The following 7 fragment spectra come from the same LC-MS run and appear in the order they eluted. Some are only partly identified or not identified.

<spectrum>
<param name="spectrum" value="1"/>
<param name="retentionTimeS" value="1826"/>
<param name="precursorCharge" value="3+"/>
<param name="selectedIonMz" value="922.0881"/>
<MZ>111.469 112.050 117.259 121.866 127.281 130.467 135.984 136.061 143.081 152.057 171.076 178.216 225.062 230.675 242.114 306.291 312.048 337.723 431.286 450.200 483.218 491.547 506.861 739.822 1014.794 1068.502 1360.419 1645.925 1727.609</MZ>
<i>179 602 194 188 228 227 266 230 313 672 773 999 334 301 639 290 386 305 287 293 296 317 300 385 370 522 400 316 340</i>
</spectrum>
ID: unknown
Neutral mass: 2763.242 Da

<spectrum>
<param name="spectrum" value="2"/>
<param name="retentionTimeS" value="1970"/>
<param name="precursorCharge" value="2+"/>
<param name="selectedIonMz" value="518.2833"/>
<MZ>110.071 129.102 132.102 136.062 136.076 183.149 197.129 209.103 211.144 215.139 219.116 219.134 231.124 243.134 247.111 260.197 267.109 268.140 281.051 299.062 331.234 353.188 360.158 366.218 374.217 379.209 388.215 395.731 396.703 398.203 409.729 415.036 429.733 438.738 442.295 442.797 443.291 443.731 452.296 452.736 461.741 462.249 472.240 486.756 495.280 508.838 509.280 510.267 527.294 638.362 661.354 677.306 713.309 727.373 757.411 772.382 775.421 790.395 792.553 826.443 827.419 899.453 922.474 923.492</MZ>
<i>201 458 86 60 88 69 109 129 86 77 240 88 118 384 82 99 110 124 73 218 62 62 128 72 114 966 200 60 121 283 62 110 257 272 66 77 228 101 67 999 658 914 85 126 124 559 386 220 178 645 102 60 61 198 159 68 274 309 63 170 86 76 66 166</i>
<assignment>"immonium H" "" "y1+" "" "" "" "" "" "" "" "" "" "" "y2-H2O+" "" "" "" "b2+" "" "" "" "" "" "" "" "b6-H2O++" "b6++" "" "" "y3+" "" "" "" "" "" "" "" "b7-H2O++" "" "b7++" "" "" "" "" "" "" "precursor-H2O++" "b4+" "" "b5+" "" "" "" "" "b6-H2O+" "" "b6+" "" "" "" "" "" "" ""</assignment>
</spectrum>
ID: (-17.03)-QRLEKHEL
Confidence: 0.80
Competing matches: none of these (confidence 0.20)
Neutral mass: 1034.552 Da

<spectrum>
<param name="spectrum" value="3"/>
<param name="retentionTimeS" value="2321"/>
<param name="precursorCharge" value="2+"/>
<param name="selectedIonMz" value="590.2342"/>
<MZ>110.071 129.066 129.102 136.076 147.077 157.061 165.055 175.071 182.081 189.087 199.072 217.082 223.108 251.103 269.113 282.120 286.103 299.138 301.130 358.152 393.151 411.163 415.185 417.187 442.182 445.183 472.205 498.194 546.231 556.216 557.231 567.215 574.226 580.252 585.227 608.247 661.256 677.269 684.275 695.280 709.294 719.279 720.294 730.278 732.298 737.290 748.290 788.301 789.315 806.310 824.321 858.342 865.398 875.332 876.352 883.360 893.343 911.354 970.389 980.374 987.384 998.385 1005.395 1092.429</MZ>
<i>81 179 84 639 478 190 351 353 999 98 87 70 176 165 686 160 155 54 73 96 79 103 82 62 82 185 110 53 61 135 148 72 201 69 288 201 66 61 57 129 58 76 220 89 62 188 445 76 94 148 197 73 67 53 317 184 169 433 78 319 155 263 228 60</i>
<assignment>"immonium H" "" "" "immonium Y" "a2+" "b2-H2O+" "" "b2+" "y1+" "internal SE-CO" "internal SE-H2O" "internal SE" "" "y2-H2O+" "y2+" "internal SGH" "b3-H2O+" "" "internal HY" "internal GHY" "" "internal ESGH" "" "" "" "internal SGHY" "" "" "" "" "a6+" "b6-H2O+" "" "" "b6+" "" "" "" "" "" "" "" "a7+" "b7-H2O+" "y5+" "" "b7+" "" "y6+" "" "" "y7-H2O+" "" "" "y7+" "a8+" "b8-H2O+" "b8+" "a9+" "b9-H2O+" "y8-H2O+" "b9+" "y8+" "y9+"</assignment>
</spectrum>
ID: SSESGHYYSY
Confidence: 0.99
Theoretical neutral mass: 1178.4516 Da
Precursor mass error: +1.9 ppm
Species: Homo sapiens
Neutral mass: 1178.454 Da

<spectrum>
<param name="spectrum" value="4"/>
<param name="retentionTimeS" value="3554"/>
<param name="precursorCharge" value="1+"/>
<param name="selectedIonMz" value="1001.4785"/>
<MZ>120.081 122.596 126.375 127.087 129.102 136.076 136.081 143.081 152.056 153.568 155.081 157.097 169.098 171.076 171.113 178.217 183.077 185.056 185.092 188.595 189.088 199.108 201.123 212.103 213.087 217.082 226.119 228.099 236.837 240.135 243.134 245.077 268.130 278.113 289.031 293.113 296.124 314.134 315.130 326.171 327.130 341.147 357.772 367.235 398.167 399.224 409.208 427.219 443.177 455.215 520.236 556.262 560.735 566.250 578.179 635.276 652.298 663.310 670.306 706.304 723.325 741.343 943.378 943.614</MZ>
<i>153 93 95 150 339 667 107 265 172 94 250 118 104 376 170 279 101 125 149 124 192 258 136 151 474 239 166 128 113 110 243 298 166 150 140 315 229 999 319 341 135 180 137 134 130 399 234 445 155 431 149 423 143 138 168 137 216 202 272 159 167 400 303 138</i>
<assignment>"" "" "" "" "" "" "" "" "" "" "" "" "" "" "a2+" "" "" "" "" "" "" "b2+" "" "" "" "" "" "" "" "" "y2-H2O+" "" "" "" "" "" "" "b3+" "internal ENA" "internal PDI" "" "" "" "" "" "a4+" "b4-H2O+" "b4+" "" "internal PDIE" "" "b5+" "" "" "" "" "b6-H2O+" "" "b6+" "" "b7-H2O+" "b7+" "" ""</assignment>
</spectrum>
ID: TPDIENAEL
Confidence: 0.95
Theoretical neutral mass: 1000.4713 Da
Precursor mass error: -0.1 ppm
Species: Homo sapiens
Neutral mass: 1000.471 Da

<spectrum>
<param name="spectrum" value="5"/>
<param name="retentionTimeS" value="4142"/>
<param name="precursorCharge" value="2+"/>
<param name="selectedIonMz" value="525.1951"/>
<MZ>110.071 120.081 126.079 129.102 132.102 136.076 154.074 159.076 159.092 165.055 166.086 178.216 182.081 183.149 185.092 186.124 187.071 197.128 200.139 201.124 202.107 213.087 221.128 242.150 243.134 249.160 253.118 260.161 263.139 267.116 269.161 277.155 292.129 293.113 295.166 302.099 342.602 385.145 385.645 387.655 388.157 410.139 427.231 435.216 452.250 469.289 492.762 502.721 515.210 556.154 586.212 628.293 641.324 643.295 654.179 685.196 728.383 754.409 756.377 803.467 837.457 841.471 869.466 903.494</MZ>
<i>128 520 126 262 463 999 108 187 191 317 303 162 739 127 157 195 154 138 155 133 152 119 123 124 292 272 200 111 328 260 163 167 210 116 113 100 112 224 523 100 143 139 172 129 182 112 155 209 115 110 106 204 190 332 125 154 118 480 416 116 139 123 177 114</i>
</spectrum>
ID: unknown
Neutral mass: 1048.376 Da

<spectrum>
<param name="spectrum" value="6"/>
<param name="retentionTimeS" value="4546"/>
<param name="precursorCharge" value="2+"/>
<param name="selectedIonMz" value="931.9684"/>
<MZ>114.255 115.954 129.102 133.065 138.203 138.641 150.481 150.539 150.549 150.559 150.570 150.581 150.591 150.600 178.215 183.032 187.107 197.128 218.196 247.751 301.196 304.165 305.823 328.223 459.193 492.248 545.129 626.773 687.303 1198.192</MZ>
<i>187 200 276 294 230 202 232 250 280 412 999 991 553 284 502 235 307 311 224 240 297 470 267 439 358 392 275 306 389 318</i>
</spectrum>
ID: unknown
Neutral mass: 1861.922 Da

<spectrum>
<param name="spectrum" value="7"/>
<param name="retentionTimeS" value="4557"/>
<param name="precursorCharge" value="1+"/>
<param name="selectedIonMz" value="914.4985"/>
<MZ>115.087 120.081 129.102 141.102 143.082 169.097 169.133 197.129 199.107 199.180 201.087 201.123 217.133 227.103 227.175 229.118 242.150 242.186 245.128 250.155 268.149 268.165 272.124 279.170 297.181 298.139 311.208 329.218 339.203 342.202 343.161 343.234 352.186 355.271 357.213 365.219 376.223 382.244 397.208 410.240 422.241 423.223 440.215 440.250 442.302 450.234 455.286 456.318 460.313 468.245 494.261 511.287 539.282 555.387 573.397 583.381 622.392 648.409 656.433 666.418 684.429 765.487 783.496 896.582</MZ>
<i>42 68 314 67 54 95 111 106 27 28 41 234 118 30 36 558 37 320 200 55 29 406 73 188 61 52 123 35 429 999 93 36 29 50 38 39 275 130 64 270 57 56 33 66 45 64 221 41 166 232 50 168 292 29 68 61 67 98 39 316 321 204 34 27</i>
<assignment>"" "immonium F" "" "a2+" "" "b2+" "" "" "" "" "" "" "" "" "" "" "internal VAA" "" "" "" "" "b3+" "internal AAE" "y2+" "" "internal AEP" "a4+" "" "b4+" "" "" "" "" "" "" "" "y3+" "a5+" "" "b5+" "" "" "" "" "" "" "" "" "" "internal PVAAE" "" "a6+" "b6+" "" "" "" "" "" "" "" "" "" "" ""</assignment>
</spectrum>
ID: APVAAEPFL
Confidence: 0.95
Theoretical neutral mass: 913.4909 Da
Precursor mass error: +0.3 ppm
Species: Homo sapiens
Neutral mass: 913.491 Da

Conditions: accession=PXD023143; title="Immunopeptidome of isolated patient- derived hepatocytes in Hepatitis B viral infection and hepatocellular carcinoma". The sample was sourced from Homo sapiens. Recorded for this sample: extract: HLA-I bound peptides (immunoprecipitation). Data were acquired on peptides that had not been treated with a protease. Acquisition: HCD on Orbitrap Fusion Lumos.